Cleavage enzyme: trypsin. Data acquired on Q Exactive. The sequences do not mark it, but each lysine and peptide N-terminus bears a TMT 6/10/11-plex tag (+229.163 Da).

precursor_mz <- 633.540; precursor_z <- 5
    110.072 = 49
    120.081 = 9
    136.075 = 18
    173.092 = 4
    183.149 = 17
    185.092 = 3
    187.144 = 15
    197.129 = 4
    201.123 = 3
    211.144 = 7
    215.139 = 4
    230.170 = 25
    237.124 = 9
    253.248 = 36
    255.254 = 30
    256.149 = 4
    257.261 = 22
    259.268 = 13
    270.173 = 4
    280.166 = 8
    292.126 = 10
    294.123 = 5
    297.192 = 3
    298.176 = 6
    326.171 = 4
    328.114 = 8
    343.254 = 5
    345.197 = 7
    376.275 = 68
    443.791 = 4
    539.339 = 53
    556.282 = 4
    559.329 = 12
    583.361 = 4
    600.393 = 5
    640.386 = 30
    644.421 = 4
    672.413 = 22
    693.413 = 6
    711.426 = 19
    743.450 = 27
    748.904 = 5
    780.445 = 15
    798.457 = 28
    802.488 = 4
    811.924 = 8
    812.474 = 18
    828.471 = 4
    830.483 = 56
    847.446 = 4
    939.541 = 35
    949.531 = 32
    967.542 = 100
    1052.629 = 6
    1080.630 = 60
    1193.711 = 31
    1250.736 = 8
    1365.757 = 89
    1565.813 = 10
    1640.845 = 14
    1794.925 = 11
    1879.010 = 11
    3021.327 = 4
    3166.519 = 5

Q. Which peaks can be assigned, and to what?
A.
| m/z | ion |
|---|---|
| 376.28 | y_1 +K |
| 539.34 | y_2 +Y |
| 270.17 | y_2^2 |
| 640.39 | y_3 +T |
| 711.43 | y_4 +A |
| 798.46 | y_5 +S |
| 345.20 | b_1 +D |
| 559.33 | b_3 +IT |
| 672.41 | b_4 +L |
| 743.45 | b_5 +A |
| 830.48 | b_6 +S |
| 967.54 | b_7 +H |
| 1080.63 | b_8 +L |
| 1193.71 | b_9 +I |
| 1250.74 | b_10 +G |
| 1365.76 | b_11 +D |
| 748.90 | b_12^2 +M |
| 1640.85 | b_14 +SG |
| 693.41 | y_4-H2O |
| 780.45 | y_5-H2O |
| 812.47 | b_6-H2O |
| 949.53 | b_7-H2O |
| 1565.81 | b_13-H2O |
| 811.92 | b_14-H2O^2 |
| 847.45 | b_15-H2O^2 |
| 1794.93 | b_16-H2O |
| 644.42 | a_4 |
| 802.49 | a_6 |
| 939.54 | a_7 |
| 1052.63 | a_8 |
| 173.09 | internal-AT |
| 183.15 | internal-PL-CO |
| 187.14 | internal-IT-CO |
| 197.13 | internal-IT-H2O |
| 201.12 | internal-LS |
| 211.14 | internal-PL |
| 215.14 | internal-IT |
| 280.17 | internal-PLS-H2O |
| 298.18 | internal-PLS |
| 326.17 | internal-DPL |
| 328.11 | internal-DDP |
| 110.07 | Imm-H |
| 136.08 | Imm-Y |
| 230.17 | whole tag |

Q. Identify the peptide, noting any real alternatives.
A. DITLASHLIGDMSGATIDDPLSATYK - 99%

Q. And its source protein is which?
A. Poly [ADP-ribose] polymerase (KIW84_074439, A0A9D4VTX5, Pisum sativum), residues 560 to 585.

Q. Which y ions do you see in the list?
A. y1, y2, y3, y4 and y5.